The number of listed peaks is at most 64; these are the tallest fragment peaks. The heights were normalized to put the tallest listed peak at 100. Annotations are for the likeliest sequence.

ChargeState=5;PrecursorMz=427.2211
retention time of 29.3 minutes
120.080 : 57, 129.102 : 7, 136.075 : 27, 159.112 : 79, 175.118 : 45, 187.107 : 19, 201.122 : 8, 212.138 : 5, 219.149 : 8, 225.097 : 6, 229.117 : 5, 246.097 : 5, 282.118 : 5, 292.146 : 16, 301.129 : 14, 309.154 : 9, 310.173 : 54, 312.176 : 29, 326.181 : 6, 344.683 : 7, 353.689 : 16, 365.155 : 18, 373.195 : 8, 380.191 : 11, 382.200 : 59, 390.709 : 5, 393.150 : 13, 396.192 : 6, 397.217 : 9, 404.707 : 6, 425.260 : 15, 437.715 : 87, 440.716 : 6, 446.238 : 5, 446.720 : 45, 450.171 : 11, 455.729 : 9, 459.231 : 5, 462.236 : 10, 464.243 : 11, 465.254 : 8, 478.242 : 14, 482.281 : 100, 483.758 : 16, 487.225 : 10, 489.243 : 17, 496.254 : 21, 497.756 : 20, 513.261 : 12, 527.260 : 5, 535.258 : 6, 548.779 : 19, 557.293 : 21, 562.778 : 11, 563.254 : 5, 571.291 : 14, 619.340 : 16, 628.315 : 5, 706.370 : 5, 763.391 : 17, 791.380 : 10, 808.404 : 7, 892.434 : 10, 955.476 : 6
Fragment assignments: 120.080: imm F, 136.075: imm Y, 159.112: a(2), 175.118: y(1), 187.107: b(2), 201.122: int VE-CO, 225.097: int SH, 229.117: int VE, 282.118: int GSH, 301.129: int YH, 309.154: int PPN, 310.173: y(5)++, 312.176: y(2), 344.683: y(6)-H2O++, 353.689: y(6)++, 373.195: y(7)-H2O++, 380.191: y(10)+++, 382.200: y(7)++, 425.260: y(3), 437.715: y(8)-H2O++, 446.720: y(8)++, 459.231: a(4), 462.236: b(8)++, 465.254: y(4)-NH3, 482.281: y(4), 487.225: b(4), 489.243: b(9)-NH3++, 496.254: y(9)++, 497.756: b(9)++, 527.260: int PPNAF, 562.778: b(10)-NH3++, 571.291: b(10)++, 619.340: y(5), 706.370: y(6), 763.391: y(7), 892.434: y(8)
Match: SVYHKPPNAFVEGSHGIHR
Assignment confidence: 99%
Mods: none | Chemical formula: C96H142N30O26 | Mass error: -1.0 ppm | Share of listed intensity explained: 77% | Protein: AP-2 complex subunit beta (AP2B1, P63010)

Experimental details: The sample derives from Homo sapiens. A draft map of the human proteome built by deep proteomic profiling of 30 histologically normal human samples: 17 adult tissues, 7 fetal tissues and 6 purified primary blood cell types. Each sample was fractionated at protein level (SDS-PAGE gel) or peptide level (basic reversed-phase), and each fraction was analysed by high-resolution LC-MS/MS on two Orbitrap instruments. Conditions of this sample: clinical group: histologically normal; time: fetal; material: liver; extract: basic reversed-phase peptide fractionation; method: basic reversed-phase fractionation, LTQ Orbitrap Elite; fraction: 04. Fragmentation mode: HCD.